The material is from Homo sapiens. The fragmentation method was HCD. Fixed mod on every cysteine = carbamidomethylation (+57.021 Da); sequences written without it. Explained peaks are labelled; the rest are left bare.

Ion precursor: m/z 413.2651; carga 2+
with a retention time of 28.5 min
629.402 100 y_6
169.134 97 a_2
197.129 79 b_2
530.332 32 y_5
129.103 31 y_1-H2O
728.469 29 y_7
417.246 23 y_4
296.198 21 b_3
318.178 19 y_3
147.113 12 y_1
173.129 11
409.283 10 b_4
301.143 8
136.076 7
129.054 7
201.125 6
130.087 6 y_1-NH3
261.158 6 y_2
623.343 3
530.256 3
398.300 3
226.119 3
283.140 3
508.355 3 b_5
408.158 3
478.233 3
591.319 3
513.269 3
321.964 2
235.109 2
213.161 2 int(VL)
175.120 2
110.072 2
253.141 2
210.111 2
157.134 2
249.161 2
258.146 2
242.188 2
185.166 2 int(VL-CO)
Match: PVVLVGNK
P(correct): 0.99
Other contenders: none in contention
Molecular formula: C38H68N10O10
Monoisotopic mass: 824.5120 Da
Mass error: +4.4 ppm
Observed mass: 824.516 Da
Residues whose order the peaks leave open: none